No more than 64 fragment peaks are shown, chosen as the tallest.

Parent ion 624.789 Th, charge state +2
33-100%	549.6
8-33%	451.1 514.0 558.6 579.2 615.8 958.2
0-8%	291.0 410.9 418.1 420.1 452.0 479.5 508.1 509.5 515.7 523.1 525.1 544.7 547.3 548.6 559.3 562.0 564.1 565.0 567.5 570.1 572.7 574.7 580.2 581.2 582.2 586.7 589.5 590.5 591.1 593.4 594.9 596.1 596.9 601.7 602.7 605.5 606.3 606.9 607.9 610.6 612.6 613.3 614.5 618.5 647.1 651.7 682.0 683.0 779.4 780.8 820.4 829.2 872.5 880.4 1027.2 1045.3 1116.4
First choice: [+304.2071]-DFDFESAN
Certainty: 0.98
Other possibilities: none close
Modifications: a TMTpro tag on the N-terminus; Chemical formula: C49[13C]7H78N10[15N]2O20; Cleavages seen: 3 of 7; Neutral mass: 1247.563 Da; Cleavage: one end was not made by the enzyme
Fragment assignments: prec-H2O++ = 615.8; b(5)+ = 958.2; b(7)+ = 1116.4; b(6)+ = 1045.3; y(3)+ = 291.0

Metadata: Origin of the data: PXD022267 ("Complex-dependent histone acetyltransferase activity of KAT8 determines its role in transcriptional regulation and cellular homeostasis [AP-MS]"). organism=Homo sapiens. Sample details: strain: THP-1; material: cells, anti-FLAG immunoprecipitate; treatment: anti-FLAG pull-down; mixed bait: parental, FLAG-KANSL2, FLAG-KANSL3, FLAG-KAT8. Peptides were produced with trypsin as the protease. Peptides were fragmented with CID and the spectra were recorded on Orbitrap Fusion Lumos. Low-resolution MS/MS; allow 0.5 m/z on fragment masses.